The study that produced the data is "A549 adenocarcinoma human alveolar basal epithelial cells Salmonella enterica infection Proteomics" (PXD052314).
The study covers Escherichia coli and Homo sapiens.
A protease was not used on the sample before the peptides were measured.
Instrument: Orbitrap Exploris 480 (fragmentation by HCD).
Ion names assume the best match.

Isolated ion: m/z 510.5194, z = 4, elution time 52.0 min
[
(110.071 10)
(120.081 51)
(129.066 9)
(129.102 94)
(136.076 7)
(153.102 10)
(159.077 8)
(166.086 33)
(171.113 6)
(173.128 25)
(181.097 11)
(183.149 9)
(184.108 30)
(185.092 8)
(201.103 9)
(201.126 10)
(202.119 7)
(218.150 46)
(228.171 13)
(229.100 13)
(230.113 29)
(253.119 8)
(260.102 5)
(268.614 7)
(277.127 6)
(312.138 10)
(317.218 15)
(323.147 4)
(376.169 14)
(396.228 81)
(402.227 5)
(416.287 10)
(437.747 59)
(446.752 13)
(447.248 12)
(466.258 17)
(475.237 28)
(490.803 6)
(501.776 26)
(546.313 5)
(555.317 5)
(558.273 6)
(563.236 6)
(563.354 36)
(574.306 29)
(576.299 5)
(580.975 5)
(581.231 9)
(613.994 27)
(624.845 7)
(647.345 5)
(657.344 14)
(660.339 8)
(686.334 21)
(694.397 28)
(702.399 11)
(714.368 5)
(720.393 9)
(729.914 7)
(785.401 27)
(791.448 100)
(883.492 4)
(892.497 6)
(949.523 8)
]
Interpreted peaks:
* 166.086 = y1
* 253.119 = y2
* 720.393 = y6
* 624.845 = y11++
* 729.914 = y13++
* 323.147 = b3
* 660.339 = b13++
* 563.236 = b6-H2O
* 110.071 = imm. H
* 120.081 = imm. F
Sequences that fit:
  ANHNGSPLSIKEAPKELSF 0.90
Mods: none
Molecular formula: C90H143N25O29
Matched intensity: 12%
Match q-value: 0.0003
Protein's organism: Homo sapiens
Order not shown by the fragments: A1-H3, N4-S6, P7-L8, S9-A13, P14-L17
Looks chimeric with: AGTPMFVVKA/2 at m/z 510.78, with b2 129.066, y2 218.150, b3 230.113, y3 317.218, y4 416.287, y5 563.354, y6 694.397, y7 791.448, y8 892.497, y9 949.523